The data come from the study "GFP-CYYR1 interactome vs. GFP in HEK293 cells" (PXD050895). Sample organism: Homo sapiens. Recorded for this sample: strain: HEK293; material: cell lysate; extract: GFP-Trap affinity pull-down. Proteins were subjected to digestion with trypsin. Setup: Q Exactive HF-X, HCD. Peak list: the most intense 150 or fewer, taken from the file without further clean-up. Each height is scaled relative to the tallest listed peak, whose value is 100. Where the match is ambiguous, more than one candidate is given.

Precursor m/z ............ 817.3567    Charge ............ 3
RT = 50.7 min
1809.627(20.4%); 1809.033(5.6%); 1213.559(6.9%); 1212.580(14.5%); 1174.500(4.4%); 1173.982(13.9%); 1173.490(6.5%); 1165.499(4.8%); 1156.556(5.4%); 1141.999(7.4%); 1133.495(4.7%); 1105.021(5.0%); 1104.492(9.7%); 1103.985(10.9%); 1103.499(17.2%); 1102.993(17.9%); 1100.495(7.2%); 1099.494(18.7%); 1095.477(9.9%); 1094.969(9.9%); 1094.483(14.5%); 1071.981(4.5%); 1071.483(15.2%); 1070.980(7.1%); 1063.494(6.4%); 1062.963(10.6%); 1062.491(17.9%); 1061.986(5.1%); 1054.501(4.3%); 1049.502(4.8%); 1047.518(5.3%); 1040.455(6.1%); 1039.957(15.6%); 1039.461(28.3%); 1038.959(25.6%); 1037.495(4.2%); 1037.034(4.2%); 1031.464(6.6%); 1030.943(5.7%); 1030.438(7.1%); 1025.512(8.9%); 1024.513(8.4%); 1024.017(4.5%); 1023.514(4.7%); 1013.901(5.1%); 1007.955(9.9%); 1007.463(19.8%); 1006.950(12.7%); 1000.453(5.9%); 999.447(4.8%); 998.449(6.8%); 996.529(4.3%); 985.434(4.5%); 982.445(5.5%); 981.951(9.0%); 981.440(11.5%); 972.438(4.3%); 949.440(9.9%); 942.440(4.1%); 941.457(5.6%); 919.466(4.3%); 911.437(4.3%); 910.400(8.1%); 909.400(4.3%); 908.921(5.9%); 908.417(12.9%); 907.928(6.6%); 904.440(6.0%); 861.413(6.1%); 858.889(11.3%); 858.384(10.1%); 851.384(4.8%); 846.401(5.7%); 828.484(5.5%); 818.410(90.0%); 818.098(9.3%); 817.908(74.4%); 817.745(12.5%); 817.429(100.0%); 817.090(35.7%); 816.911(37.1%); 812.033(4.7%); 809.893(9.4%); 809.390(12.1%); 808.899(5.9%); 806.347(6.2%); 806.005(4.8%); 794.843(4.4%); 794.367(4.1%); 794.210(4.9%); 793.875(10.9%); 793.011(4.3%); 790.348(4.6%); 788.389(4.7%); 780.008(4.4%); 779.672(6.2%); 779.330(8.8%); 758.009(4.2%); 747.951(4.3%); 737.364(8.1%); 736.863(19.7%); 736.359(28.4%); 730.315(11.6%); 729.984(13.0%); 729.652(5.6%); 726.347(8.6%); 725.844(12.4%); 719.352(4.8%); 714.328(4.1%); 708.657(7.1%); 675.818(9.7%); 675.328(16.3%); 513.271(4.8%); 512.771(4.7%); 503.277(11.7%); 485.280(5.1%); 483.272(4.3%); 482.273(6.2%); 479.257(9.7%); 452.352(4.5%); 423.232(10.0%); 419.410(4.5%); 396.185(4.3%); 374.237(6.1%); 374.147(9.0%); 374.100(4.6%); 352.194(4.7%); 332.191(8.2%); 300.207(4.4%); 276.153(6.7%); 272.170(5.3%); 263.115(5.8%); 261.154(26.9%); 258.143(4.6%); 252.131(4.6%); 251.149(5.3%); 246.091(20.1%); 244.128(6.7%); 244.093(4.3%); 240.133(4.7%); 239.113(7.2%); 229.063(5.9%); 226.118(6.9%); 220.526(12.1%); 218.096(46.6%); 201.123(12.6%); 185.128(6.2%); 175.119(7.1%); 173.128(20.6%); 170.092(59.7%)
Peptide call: NMQDM[+15.9949]VEDYRNKYEDEINK
Posterior probability: 0.99
Modifications: oxidation on M5
Chemical formula: C101H156N28O39S2
Monoisotopic mass: 2449.0526 Da
Precursor error: -1.8 ppm
Intensity explained: 26%
Bonds covered: 11 of 18
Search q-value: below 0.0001
Observed mass: 2449.048 Da
Residues the ladder does not order: N1-M2, Y9-K12, Y13-D15, N18-K19
Interpreted peaks: 218.10 = a(2), 229.06 = b(2)-NH3, 244.13 = y(2)-NH3, 246.09 = b(2), 261.15 = y(2), 374.15 = b(3), 374.24 = y(3), 485.28 = y(4)-H2O, 503.28 = y(4), 736.36 = y(11)++, 736.86 = y(11)++ isotope, 737.36 = y(11)++ 2nd isotope, 793.88 = y(12)++, 858.38 = y(13)++, 858.89 = y(13)++ isotope, 907.93 = y(14)++, 910.40 = y(7), 949.44 = y(15)-CH4SO++, 972.44 = y(15)-H2O++, 981.44 = y(15)++, 1030.44 = y(16)-NH3++, 1030.94 = y(16)-NH3++ isotope, 1038.96 = y(16)++, 1039.46 = y(16)++ isotope, 1039.96 = y(16)++ 2nd isotope, 1040.46 = y(16)++ 3rd isotope, 1070.98 = y(17)-CH4SO++, 1071.48 = y(17)-CH4SO++ isotope, 1071.98 = y(17)-CH4SO++ 2nd isotope, 1094.48 = y(17)-NH3++, 1102.99 = y(17)++, 1103.50 = y(17)++ isotope